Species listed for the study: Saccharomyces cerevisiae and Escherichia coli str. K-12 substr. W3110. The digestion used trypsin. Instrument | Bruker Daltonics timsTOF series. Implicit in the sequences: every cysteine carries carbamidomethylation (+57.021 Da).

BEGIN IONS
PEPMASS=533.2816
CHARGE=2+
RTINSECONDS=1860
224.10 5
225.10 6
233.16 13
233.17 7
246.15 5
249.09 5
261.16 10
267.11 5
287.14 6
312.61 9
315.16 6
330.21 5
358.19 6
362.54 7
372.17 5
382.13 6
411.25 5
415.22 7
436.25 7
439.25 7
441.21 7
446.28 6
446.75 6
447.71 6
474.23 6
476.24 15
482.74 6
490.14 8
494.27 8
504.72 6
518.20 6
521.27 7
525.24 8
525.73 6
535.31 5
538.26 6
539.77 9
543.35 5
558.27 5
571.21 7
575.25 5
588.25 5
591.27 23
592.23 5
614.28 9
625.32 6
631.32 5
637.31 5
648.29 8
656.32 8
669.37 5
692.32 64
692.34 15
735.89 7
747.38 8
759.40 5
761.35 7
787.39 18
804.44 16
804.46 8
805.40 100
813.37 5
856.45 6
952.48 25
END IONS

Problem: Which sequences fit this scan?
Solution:
* LFLTDETAR: high

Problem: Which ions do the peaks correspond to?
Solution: y7 at 805.40, y6 at 692.32, y8 at 952.48, y5 at 591.27, y7-H2O at 787.39, y4 at 476.24, a2 at 233.16, b2 at 261.16, y2 at 246.15

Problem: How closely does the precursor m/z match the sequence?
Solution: The theoretical m/z is 533.2824, which gives an error of -1.5 ppm.